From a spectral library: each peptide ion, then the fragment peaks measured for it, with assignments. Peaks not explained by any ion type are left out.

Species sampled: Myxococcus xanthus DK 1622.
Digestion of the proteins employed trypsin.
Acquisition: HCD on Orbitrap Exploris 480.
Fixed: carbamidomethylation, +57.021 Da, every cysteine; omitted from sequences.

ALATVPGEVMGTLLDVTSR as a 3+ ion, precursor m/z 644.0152
254.150 21 internal-VPG
284.126 30 internal-PGE
339.203 27 b4-H2O
357.215 17 b4
363.198 15 y3
383.193 30 internal-VPGE
438.271 28 b5-H2O
462.269 32 y4
577.294 79 y5
690.378 100 y6
728.877 29 y14-H2O²⁺
737.890 27 y14²⁺
738.389 33 y14²⁺+i
803.464 30 y7
904.512 20 y8
943.517 14 y9-H2O
961.524 54 y9
1092.571 35 y10
Reliability: 99%

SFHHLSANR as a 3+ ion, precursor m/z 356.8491
289.162 21 y2
340.187 25 y6-H2O²⁺
349.194 87 y6²⁺
360.198 34 y3
372.165 27 b3
417.718 92 y7²⁺
447.229 100 y4
560.315 79 y5
697.377 41 y6
Reliability: 99%

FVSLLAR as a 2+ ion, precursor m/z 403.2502
314.209 2 internal-SLL
316.163 2 b3-H2O
334.175 2 b3
342.214 5 y3-NH3
359.240 7 y3
455.298 14 y4-NH3
472.325 7 y4
541.346 1 y5-H2O
542.333 1 b5-H2O
559.357 100 y5
658.427 11 y6
Reliability: 95%

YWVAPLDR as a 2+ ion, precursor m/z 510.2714
250.645 3 y4²⁺
258.161 5 internal-WV-CO
273.121 2 y2-NH3
286.155 3 internal-WV
290.146 1 y2
322.155 41 a2
326.171 1 internal-PLD
350.150 39 b2
357.190 1 internal-WVA
403.230 1 y3
420.226 3 y7-NH3²⁺
449.219 6 b3
483.258 5 y4-NH3
500.283 27 y4
553.305 1 y5-H2O
554.296 2 y5-NH3
571.320 48 y5
670.389 100 y6
856.469 9 y7
Reliability: 99%

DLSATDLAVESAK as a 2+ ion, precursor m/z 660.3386
260.124 5 internal-SAT
298.140 41 b3-H2O
300.155 4 internal-DLA
305.182 16 y3
316.149 19 b3
369.177 17 b4-H2O
375.152 6 internal-SATD
387.191 5 b4
416.217 5 y4-H2O
434.224 20 y4
470.230 8 b5-H2O
488.238 8 b5
493.764 7 y10-H2O²⁺
533.294 24 y5
537.276 31 y11-H2O²⁺
604.329 40 y6
651.341 15 parent-H2O²⁺
717.416 30 y7
769.377 4 b8-H2O
787.388 5 b8
832.439 46 y8
915.482 5 y9-H2O
933.487 84 y9
986.521 5 y10-H2O
1004.523 46 y10
1073.539 13 y11-H2O
1091.558 100 y11
Reliability: 99%